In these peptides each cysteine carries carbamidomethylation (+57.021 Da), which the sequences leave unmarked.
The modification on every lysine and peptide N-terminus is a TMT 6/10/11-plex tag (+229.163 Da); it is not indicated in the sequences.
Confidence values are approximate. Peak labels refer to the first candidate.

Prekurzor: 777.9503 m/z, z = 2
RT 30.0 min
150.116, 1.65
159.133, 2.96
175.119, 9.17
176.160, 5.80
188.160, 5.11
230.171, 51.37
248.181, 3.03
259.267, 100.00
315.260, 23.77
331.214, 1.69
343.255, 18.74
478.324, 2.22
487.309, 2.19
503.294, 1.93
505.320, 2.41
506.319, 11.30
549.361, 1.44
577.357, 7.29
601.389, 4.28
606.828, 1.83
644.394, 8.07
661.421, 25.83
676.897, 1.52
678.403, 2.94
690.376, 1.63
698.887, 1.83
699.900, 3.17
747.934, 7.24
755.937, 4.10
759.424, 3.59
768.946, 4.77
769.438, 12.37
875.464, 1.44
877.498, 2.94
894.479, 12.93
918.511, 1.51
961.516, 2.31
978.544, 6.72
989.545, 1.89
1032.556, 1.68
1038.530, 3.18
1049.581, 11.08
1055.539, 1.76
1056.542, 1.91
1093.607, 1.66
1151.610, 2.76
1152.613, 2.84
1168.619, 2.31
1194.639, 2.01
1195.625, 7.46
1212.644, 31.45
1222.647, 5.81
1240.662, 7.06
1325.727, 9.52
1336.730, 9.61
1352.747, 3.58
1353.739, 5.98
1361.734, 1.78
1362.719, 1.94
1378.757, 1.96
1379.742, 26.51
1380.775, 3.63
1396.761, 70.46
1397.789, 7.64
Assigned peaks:
- y1, 175.119
- whole tag, 230.171
- a1, 315.260
- b1, 343.255
- a2, 478.324
- b2, 506.319
- a3, 549.361
- b3, 577.357
- y8^2, 606.828
- y3-17, 644.394
- y3, 661.421
- b4, 678.403
- y4-17, 759.424
- precursor-18^2, 768.946
- precursor-17^2, 769.438
- y5, 877.498
- b6, 894.479
- y6-17, 961.516
- y6, 978.544
- y7-17, 1032.556
- y7, 1049.581
- y8-18, 1194.639
- y8-17, 1195.625
- y8, 1212.644
- b8, 1380.775
ID: IYATTDKER (99%)
Modified residues: only the fixed ones
Monoisotopic mass: 1553.8819 Da
Precursor mass error: +2.7 ppm
Organism: Bacillus subtilis
Residues whose order the peaks leave open: T5-D6, K7-E8

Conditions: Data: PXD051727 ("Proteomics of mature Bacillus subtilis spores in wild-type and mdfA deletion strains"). The biological source of the sample is Bacillus subtilis PY79. Recorded for this sample: strain: PY79; material: mature spores; extract: high pH reversed-phase peptide fraction; fraction: 4. Enzyme: trypsin. The peptides were measured on Orbitrap Fusion.